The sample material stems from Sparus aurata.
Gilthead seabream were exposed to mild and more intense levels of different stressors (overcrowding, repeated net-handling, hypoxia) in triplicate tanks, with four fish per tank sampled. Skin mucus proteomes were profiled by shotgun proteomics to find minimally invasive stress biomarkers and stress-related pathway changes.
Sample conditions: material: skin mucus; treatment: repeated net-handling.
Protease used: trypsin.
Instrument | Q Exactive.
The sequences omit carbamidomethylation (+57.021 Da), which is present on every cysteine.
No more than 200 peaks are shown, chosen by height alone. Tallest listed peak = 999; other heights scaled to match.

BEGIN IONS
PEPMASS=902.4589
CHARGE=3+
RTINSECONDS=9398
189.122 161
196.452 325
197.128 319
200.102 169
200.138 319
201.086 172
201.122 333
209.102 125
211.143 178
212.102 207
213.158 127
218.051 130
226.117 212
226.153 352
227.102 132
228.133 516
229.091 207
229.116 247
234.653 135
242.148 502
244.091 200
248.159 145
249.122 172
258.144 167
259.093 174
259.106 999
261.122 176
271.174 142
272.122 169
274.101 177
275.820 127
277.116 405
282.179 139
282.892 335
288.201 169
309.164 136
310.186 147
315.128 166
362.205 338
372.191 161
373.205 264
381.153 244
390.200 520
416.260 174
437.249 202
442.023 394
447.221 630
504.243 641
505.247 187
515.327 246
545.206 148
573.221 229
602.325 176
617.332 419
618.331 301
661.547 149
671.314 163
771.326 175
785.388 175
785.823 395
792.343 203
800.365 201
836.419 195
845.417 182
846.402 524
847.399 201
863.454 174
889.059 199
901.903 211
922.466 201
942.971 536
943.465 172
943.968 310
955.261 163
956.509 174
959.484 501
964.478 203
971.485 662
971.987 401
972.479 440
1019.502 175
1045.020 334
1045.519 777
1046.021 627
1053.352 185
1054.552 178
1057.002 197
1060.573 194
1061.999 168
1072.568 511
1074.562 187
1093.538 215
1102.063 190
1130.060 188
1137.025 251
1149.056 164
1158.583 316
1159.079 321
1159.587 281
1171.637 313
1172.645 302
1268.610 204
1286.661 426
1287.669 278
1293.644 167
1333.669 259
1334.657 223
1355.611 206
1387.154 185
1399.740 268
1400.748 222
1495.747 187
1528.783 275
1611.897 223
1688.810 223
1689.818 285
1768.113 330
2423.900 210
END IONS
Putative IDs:
  [Acetyl]-SFLGGLFGPVCEIDVLLNDAENRK (confidence 99%)
Molecular formula: C120H189N31O38S; Precursor error: +0.7 ppm; Explained intensity: 47%; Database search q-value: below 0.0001; From protein: VPS26, retromer complex component A (VPS26A, A0A671Y8A9); Protein positions: 2-25; Organism: Sparus aurata; Observed mass: 2704.355 Da; Order not shown by the fragments: S1-F2, P9-V10, N18-K24
Annotation:
| m/z | ion |
|---|---|
| 228.13 | int. LGG |
| 249.12 | a2 |
| 259.11 | b2-H2O |
| 277.12 | b2 |
| 315.13 | int. AEN |
| 362.21 | a3 |
| 372.19 | b3-H2O |
| 390.20 | b3 |
| 447.22 | b4 |
| 504.24 | b5 |
| 505.25 | b5 M+1 |
| 617.33 | b6 |
| 618.33 | b6 M+1 |
| 846.40 | y7 |
| 847.40 | y7 M+1 |
| 942.97 | y16++ |
| 943.47 | y16++ M+1 |
| 943.97 | y16++ M+2 |
| 959.48 | y8 |
| 971.49 | y17++ |
| 971.99 | y17++ M+1 |
| 1045.02 | y18++ |
| 1045.52 | y18++ M+1 |
| 1046.02 | y18++ M+2 |
| 1054.55 | y9-H2O |
| 1072.57 | y9 |
| 1130.06 | y20++ |
| 1158.58 | y21++ |
| 1159.08 | y21++ M+1 |
| 1159.59 | y21++ M+2 |
| 1171.64 | y10 |
| 1172.65 | y10 M+1 |
| 1286.66 | y11 |
| 1287.67 | y11 M+1 |
| 1399.74 | y12 |
| 1400.75 | y12 M+1 |
| 1528.78 | y13 |
| 1688.81 | y14 |
| 1689.82 | y14 M+1 |